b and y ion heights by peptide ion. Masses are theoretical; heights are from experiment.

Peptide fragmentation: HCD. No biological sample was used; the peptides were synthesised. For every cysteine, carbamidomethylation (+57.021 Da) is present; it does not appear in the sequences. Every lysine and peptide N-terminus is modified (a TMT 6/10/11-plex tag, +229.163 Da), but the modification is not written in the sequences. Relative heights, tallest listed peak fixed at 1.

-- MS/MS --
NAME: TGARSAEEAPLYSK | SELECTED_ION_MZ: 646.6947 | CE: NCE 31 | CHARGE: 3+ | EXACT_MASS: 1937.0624
MZ	RA	ion
626.371	1.000	y3
516.270	0.910	b8(2+)
551.788	0.850	b9(2+)
656.857	0.730	b11(2+)
836.508	0.680	y5
463.308	0.630	y2
418.758	0.480	y5(2+)
376.276	0.440	y1
600.315	0.420	b10(2+)
451.748	0.370	b7(2+)
1102.569	0.210	b9
738.388	0.200	b12(2+)
907.545	0.190	y6
308.192	0.160	b4(2+)
781.904	0.100	b13(2+)
1031.532	0.100	b8
804.433	0.090	y13(2+)
1036.588	0.080	y7
454.276	0.070	y6(2+)
331.218	0.050	b1
351.708	0.050	b5(2+)
387.227	0.040	b6(2+)

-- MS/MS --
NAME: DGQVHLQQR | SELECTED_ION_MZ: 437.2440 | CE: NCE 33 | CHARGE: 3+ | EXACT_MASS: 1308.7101
MZ	RA	ion
544.320	1.000	y4
530.277	0.940	b3
629.346	0.730	b4
431.236	0.560	y3
383.706	0.440	b5(2+)
341.193	0.410	y5(2+)
681.379	0.380	y5
175.119	0.220	y1
402.219	0.120	b2
303.178	0.110	y2
504.277	0.100	b7(2+)
440.248	0.090	b6(2+)
345.197	0.080	b1
483.267	0.050	y8(2+)
390.727	0.040	y6(2+)
568.307	0.040	b8(2+)
766.405	0.040	b5
780.448	0.030	y6
879.489	0.020	b6
272.664	0.010	y4(2+)

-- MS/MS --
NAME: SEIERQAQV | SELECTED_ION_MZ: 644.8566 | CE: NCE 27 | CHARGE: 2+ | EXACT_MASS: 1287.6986
MZ	RA	ion
586.317	1.000	b8(2+)
446.245	0.460	b2
688.371	0.420	b4
422.740	0.350	b5(2+)
601.342	0.340	y5
486.769	0.260	b6(2+)
559.329	0.250	b3
522.288	0.240	b7(2+)
843.468	0.230	y7
246.145	0.210	y2
844.473	0.160	b5
317.202	0.100	b1
972.511	0.100	y8

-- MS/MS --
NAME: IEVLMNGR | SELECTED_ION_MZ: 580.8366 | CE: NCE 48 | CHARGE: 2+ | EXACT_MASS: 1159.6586
MZ	RA	ion
472.297	1.000	b2
571.365	0.630	b3
175.119	0.380	y1
343.254	0.270	b1
684.449	0.230	b4
232.140	0.140	y2
689.376	0.130	y6
477.224	0.100	y4
346.183	0.090	y3
590.308	0.080	y5
818.419	0.080	y7
815.490	0.020	b5

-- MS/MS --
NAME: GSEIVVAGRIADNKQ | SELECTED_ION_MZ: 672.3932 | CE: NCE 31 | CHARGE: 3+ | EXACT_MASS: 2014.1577
MZ	RA	ion
699.401	1.000	b12(2+)
618.377	0.630	y3
549.827	0.200	b9(2+)
700.415	0.150	y11(2+)
715.419	0.140	b5
503.266	0.100	b3
616.350	0.100	b4
650.880	0.080	y10(2+)
601.346	0.070	y9(2+)
804.441	0.070	y5
814.487	0.070	b6
733.404	0.060	y4
756.957	0.060	y12(2+)
917.525	0.050	y6
287.192	0.040	b1
504.334	0.040	y2
641.888	0.040	b11(2+)
147.076	0.030	y1
367.206	0.030	y4(2+)
374.224	0.030	b2
885.524	0.030	b7
565.828	0.020	y8(2+)
606.369	0.020	b10(2+)
756.423	0.020	b13(2+)
864.994	0.020	y14(2+)
537.317	0.010	y7(2+)
821.478	0.010	y13(2+)